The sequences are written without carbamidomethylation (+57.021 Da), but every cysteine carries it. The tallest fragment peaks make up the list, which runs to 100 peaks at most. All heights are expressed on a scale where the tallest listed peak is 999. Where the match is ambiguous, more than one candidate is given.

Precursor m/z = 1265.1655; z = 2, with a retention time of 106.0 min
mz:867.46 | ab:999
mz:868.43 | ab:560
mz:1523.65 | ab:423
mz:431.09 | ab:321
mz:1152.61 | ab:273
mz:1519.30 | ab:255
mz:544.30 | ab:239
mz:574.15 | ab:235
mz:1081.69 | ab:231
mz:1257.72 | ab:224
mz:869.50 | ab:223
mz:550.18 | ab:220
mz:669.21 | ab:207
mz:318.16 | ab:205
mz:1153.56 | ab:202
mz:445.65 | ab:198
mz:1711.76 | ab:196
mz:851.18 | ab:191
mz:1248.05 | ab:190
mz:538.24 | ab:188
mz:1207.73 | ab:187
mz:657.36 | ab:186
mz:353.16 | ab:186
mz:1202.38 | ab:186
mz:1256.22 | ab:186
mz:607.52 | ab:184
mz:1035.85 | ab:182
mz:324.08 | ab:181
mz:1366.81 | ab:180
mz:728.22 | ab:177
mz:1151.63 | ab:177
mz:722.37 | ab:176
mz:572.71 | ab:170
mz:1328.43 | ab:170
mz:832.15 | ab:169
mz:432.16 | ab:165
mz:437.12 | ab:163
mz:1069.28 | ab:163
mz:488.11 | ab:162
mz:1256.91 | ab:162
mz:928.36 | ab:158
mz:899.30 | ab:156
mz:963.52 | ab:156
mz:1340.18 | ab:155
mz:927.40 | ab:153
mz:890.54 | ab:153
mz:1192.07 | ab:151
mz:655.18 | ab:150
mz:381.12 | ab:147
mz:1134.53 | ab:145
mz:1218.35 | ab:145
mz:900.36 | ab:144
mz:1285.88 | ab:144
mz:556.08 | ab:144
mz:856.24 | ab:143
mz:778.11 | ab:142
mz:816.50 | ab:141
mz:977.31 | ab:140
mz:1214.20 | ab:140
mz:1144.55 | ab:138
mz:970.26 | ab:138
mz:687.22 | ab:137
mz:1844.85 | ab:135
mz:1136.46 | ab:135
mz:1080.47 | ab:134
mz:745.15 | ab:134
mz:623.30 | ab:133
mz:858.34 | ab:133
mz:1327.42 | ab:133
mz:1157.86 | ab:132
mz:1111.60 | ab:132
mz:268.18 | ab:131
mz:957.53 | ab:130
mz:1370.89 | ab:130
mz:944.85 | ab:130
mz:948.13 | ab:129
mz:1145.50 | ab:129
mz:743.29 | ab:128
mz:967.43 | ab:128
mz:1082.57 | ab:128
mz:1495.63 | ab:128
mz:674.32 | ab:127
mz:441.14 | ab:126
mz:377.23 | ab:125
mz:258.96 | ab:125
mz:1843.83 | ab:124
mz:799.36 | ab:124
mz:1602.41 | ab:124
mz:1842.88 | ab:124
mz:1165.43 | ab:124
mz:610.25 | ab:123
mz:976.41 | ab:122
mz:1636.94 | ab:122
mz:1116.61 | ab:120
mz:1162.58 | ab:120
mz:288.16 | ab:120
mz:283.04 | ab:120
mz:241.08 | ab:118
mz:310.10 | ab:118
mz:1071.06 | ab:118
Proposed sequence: EELDSLMTDETIAN[+0.9840]VPILILGNK 60%; else EELDSLMTDETIANVPILILGNK isolated at M+1 5%
Measured neutral mass: 2528.316 Da
Identified fragments, assuming the first: b2-H2O+ = 241.08 | b2+ = 258.96 | y3+ = 318.16 | y4+ = 431.09 | y5+ = 544.30 | b5-H2O+ = 556.08 | b5+ = 574.15 | y6+ = 657.36 | b6-H2O+ = 669.21 | b6+ = 687.22 | y8+ = 867.46 | y8+ iso1 = 868.43 | y10+ = 1081.69 | y10+ iso1 = 1082.57 | y11+ = 1152.61 | y11+ iso1 = 1153.56 | p-H2O++ = 1256.22 | y13+ = 1366.81 | y16+ = 1711.76 | y17+ = 1842.88 | y17+ iso1 = 1843.83

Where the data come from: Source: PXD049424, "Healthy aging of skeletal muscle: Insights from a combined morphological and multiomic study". Sample origin: Homo sapiens. Recorded for this sample: material: skeletal muscle biopsy; clinical group: healthy (no neuromuscular disorder); extract: whole tissue protein lysate, tryptic digest. The enzyme used for digestion was trypsin. For these measurements the instrument was Orbitrap Fusion Lumos and fragmentation was done by HCD. MS2 resolution: low (0.5 m/z tolerance).